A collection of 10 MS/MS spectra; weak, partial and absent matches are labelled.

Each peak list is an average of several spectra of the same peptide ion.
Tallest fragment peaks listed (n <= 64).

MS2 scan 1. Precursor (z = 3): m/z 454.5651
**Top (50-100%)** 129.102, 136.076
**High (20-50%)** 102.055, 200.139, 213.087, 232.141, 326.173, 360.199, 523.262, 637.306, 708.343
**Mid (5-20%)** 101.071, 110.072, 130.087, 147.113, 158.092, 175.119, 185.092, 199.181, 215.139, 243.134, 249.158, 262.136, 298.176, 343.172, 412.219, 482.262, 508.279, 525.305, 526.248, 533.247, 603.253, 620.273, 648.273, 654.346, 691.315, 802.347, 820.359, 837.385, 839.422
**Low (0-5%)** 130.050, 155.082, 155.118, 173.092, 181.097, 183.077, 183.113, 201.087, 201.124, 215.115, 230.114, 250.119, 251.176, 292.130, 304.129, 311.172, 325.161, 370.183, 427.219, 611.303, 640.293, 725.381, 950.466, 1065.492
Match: AKPDIEANYQGR
P(correct): 0.98
Peak identities: [(175.119, "y1"), (232.141, "y2"), (360.199, "y3"), (523.262, "y4"), (262.136, "y4(2+)"), (637.306, "y5"), (708.343, "y6"), (837.385, "y7"), (950.466, "y8"), (1065.492, "y9"), (533.247, "y9(2+)"), (200.139, "b2"), (412.219, "b4"), (525.305, "b5"), (654.346, "b6"), (725.381, "b7"), (839.422, "b8"), (158.092, "y1-NH3"), (215.115, "y2-NH3"), (343.172, "y3-NH3"), (620.273, "y5-NH3"), (691.315, "y6-NH3"), (820.359, "y7-NH3"), (183.113, "b2-NH3"), (508.279, "b5-NH3"), (173.092, "internal EA-CO"), (183.077, "internal EA-H2O"), (185.092, "internal PD-CO"), (201.087, "internal EA"), (213.087, "internal PD"), (215.139, "internal IE-CO"), (243.134, "internal IE"), (292.130, "internal YQ"), (326.173, "internal PDI"), (526.248, "internal PDIEA"), (640.293, "internal PDIEAN"), (101.071, "imm. Q"), (102.055, "imm. E"), (136.076, "imm. Y")]

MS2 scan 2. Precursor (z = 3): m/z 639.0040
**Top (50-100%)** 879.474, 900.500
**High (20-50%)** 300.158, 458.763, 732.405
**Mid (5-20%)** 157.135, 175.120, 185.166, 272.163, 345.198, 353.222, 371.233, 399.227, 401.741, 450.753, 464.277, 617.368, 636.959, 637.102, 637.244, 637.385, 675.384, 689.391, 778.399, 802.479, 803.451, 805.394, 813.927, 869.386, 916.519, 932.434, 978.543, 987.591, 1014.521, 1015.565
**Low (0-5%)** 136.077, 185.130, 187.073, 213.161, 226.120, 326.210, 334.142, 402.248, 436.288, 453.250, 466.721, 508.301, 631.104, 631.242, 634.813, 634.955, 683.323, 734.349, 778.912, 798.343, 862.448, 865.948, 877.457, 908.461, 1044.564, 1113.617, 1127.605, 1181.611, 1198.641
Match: ALNIGHQHGYIEFFLR
P(correct): 0.90
Peak identities: [(175.120, "y1"), (1044.564, "y8"), (1181.611, "y9"), (865.948, "y14(2+)"), (185.130, "b2"), (157.135, "a2"), (136.077, "imm. Y")]

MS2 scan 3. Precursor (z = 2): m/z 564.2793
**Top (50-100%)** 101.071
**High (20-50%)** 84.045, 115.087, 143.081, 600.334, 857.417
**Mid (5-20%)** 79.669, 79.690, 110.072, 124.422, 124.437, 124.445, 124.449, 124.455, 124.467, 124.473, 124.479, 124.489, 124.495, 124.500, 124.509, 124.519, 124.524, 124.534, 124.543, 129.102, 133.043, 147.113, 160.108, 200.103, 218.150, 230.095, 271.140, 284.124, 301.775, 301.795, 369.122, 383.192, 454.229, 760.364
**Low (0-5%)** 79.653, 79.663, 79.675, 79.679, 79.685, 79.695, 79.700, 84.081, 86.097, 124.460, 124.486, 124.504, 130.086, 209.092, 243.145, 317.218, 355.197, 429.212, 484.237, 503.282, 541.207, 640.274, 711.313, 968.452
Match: AAQPC[+57.0215]PGEVAK
P(correct): 0.99
Peak identities: [(147.113, "y1"), (218.150, "y2"), (317.218, "y3"), (503.282, "y5"), (600.334, "y6"), (760.364, "y7"), (857.417, "y8"), (429.212, "y8(2+)"), (143.081, "b2"), (271.140, "b3"), (129.102, "y1-H2O"), (130.086, "y1-NH3"), (968.452, "y9-NH3"), (484.237, "y9-H2O(2+)"), (115.087, "a2"), (243.145, "a3"), (284.124, "internal PGE"), (383.192, "internal PGEV"), (454.229, "internal PGEVA"), (541.207, "internal PC[+57.0215]PGE"), (640.274, "internal PC[+57.0215]PGEV"), (84.045, "imm. E-H2O"), (84.081, "imm. K-NH3"), (101.071, "imm. Q"), (133.043, "imm. C(cam)")]

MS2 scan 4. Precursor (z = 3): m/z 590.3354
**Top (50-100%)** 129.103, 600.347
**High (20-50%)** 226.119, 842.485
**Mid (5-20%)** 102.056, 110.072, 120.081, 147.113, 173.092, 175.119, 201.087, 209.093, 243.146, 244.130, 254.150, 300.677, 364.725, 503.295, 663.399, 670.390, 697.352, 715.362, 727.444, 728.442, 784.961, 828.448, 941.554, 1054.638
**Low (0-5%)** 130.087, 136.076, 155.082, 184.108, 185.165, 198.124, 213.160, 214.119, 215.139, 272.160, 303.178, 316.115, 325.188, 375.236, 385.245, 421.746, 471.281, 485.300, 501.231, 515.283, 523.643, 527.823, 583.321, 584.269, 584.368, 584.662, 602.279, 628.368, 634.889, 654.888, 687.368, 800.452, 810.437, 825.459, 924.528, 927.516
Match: AEDKGTLIVNKPQSLR
P(correct): 0.99
Peak identities: [(175.119, "y1"), (375.236, "y3"), (503.295, "y4"), (600.347, "y5"), (300.677, "y5(2+)"), (728.442, "y6"), (364.725, "y6(2+)"), (842.485, "y7"), (421.746, "y7(2+)"), (941.554, "y8"), (471.281, "y8(2+)"), (1054.638, "y9"), (527.823, "y9(2+)"), (584.368, "y10(2+)"), (634.889, "y11(2+)"), (663.399, "y12(2+)"), (727.444, "y13(2+)"), (485.300, "y13(3+)"), (784.961, "y14(2+)"), (523.643, "y14(3+)"), (201.087, "b2"), (316.115, "b3"), (501.231, "b5"), (602.279, "b6"), (715.362, "b7"), (828.448, "b8"), (927.516, "b9"), (243.146, "y4-H2O(2+)"), (583.321, "y5-NH3"), (825.459, "y7-NH3"), (924.528, "y8-NH3"), (654.888, "y12-NH3(2+)"), (584.269, "b6-H2O"), (697.352, "b7-H2O"), (810.437, "b8-H2O"), (173.092, "a2"), (687.368, "a7"), (800.452, "a8"), (584.662, "prec-NH3(3+)"), (185.165, "internal IV-CO"), (198.124, "internal PQ-CO"), (213.160, "internal IV"), (214.119, "internal VN"), (215.139, "internal TL"), (226.119, "internal PQ"), (244.130, "internal DK"), (254.150, "internal GTL-H2O"), (272.160, "internal GTL"), (385.245, "internal GTLI"), (102.056, "imm. E")]

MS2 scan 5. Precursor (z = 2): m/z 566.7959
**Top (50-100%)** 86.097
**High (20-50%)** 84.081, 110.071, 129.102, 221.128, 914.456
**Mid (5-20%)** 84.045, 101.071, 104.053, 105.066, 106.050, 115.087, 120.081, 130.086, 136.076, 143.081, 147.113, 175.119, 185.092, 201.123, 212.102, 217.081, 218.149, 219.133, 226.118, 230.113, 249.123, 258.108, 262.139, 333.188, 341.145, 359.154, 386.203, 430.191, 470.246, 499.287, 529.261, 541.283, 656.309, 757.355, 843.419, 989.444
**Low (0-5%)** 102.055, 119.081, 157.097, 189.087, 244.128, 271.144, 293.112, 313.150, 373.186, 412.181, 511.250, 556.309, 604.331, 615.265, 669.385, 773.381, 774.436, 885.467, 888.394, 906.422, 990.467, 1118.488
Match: AASEAVKDAALS
P(correct): 0.99
Peak identities: [(106.050, "y1"), (219.133, "y2"), (604.331, "y6"), (774.436, "y8"), (143.081, "b2"), (230.113, "b3"), (359.154, "b4"), (430.191, "b5"), (529.261, "b6"), (843.419, "b9"), (914.456, "b10"), (201.123, "y2-H2O"), (885.467, "y9-H2O"), (212.102, "b3-H2O"), (341.145, "b4-H2O"), (412.181, "b5-H2O"), (511.250, "b6-H2O"), (115.087, "a2"), (258.108, "internal DAA"), (386.203, "internal KDAA"), (84.045, "imm. E-H2O"), (84.081, "imm. K-NH3"), (86.097, "imm. L/I"), (102.055, "imm. E")]

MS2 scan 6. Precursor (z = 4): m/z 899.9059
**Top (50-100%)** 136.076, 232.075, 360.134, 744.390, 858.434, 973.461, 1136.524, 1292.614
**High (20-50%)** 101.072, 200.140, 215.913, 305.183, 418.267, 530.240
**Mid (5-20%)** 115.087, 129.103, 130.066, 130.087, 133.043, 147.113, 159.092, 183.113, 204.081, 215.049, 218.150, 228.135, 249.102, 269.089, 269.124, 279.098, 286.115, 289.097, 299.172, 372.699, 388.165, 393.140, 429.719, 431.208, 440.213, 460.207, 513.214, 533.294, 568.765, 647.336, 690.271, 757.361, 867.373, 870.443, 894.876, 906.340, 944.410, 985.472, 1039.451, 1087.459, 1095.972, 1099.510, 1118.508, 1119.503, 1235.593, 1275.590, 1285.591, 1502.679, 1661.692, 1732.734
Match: AC[+57.0215]QVAC[+57.0215]SEWN[+0.9840]DIRDTVGNNIGVYDNPNDLSAK
P(correct): 0.45
Also possible: AC[+57.0215]QVAC[+57.0215]SEWNDIRDTVGN[+0.9840]NIGVYDNPNDLSAK (confidence 0.40); AC[+57.0215]QVAC[+57.0215]SEWNDIRDTVGNN[+0.9840]IGVYDNPNDLSAK (confidence 0.15)
The peaks do not settle the modification site.
Peak identities (best match): [(147.113, "y1"), (218.150, "y2"), (305.183, "y3"), (418.267, "y4"), (533.294, "y5"), (647.336, "y6"), (744.390, "y7"), (372.699, "y7(2+)"), (858.434, "y8"), (429.719, "y8(2+)"), (973.461, "y9"), (1136.524, "y10"), (568.765, "y10(2+)"), (1235.593, "y11"), (1292.614, "y12"), (232.075, "b2"), (360.134, "b3"), (530.240, "b5"), (690.271, "b6"), (906.340, "b8"), (129.103, "y1-H2O"), (130.087, "y1-NH3"), (200.140, "y2-H2O"), (1118.508, "y10-H2O"), (1119.503, "y10-NH3"), (1275.590, "y12-NH3"), (513.214, "b5-NH3"), (1087.459, "b19-H2O(2+)"), (204.081, "a2"), (228.135, "internal QV"), (279.098, "internal YD"), (286.115, "internal GNN"), (289.097, "internal C[+57.0215]Q"), (299.172, "internal QVA"), (388.165, "internal C[+57.0215]QV"), (393.140, "internal YDN"), (440.213, "internal PNDL"), (101.072, "imm. Q"), (133.043, "imm. C(cam)"), (136.076, "imm. Y"), (159.092, "imm. W")]

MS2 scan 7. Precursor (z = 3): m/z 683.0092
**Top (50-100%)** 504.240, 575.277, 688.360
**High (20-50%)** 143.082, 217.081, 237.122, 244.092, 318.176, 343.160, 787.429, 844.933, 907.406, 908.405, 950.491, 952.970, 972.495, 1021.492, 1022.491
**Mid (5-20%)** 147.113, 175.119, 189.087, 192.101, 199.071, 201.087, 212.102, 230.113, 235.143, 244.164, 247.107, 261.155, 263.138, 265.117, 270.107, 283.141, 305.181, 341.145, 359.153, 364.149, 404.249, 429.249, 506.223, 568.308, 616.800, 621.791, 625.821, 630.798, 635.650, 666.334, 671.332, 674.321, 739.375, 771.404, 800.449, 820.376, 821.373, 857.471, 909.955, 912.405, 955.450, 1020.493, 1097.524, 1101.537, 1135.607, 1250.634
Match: AASEFYKDGKYVLAGEGNK
P(correct): 0.99
Peak identities: [(147.113, "y1"), (261.155, "y2"), (318.176, "y3"), (504.240, "y5"), (575.277, "y6"), (688.360, "y7"), (787.429, "y8"), (950.491, "y9"), (1135.607, "y11"), (568.308, "y11(2+)"), (1250.634, "y12"), (625.821, "y12(2+)"), (771.404, "y14(2+)"), (844.933, "y15(2+)"), (952.970, "y17(2+)"), (635.650, "y17(3+)"), (143.082, "b2"), (230.113, "b3"), (359.153, "b4"), (506.223, "b5"), (912.405, "b8"), (1097.524, "b10"), (630.798, "b11(2+)"), (671.332, "y7-NH3"), (212.102, "b3-H2O"), (341.145, "b4-H2O"), (621.791, "b11-H2O(2+)"), (189.087, "internal SE-CO"), (199.071, "internal SE-H2O"), (217.081, "internal SE"), (235.143, "internal YV-CO"), (244.092, "internal GEG"), (263.138, "internal YV"), (364.149, "internal SEF"), (429.249, "internal KDGK")]

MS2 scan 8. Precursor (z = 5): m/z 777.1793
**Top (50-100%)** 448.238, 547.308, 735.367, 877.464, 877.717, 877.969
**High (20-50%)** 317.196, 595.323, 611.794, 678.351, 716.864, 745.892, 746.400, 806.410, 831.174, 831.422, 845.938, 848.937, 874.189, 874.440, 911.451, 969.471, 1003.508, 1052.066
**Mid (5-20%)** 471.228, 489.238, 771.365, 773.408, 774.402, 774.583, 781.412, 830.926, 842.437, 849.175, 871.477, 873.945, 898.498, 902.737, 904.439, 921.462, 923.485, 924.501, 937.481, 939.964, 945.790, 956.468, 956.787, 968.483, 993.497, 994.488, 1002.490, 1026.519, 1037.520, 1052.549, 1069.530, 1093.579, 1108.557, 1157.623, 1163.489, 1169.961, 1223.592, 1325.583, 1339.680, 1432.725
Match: ALLNLGHTFGHSIEAEMGYGNWLHGEAVAAGMVMAAR
P(correct): 0.90
Peak identities: [(317.196, "y3"), (448.238, "y4"), (547.308, "y5"), (678.351, "y6"), (735.367, "y7"), (806.410, "y8"), (877.464, "y9"), (1002.490, "y19(2+)"), (745.892, "b14(2+)"), (781.412, "b15(2+)"), (845.938, "b16(2+)"), (911.451, "b17(2+)"), (939.964, "b18(2+)"), (945.790, "b26(3+)"), (969.471, "b27(3+)"), (993.497, "y19-H2O(2+)"), (746.400, "b14(2+) 13C")]

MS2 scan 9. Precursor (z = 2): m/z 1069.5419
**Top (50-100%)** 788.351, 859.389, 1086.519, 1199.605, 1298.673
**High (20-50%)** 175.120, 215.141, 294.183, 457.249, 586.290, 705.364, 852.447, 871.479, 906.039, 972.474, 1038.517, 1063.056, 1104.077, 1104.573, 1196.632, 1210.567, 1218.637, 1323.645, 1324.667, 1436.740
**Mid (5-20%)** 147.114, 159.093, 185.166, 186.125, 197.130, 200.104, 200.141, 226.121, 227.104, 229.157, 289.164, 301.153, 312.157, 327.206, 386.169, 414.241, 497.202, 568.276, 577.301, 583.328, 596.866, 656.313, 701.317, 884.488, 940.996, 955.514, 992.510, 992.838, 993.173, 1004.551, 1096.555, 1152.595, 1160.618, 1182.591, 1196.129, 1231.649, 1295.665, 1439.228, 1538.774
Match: ALAAQGDNVVINLASDEYFK
P(correct): 0.99
Peak identities: [(147.114, "y1"), (294.183, "y2"), (457.249, "y3"), (586.290, "y4"), (701.317, "y5"), (788.351, "y6"), (859.389, "y7"), (972.474, "y8"), (1086.519, "y9"), (1199.605, "y10"), (1298.673, "y11"), (327.206, "b4"), (568.276, "y4-H2O"), (200.104, "internal AQ"), (386.169, "internal GDNV")]

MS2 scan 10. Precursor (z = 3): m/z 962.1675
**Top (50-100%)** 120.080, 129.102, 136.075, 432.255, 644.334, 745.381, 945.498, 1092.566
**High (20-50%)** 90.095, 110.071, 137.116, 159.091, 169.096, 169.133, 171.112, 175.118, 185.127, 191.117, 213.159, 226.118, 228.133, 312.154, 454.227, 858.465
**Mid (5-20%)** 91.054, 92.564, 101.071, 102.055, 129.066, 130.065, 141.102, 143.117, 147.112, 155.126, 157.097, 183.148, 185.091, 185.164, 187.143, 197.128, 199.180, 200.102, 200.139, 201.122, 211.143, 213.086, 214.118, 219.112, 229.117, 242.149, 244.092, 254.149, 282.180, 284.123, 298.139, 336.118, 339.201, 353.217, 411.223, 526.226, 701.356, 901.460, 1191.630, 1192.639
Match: AFDGYWGTKPKIDTLVFSITPDASVR
P(correct): 0.90
Peak identities: [(175.118, "y1"), (432.255, "y4"), (644.334, "y6"), (745.381, "y7"), (858.465, "y8"), (945.498, "y9"), (1092.566, "y10"), (1191.630, "y11"), (219.112, "b2"), (191.117, "a2"), (185.091, "internal PD-CO"), (185.164, "internal LV-CO"), (201.122, "internal SI"), (213.086, "internal PD"), (213.159, "internal LV"), (229.117, "internal ID"), (284.123, "internal PDA"), (336.118, "internal DGY"), (120.080, "imm. F"), (136.075, "imm. Y"), (159.091, "imm. W"), (1192.639, "y11 13C")]

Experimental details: The sample comes from Escherichia coli. Fragmented by HCD.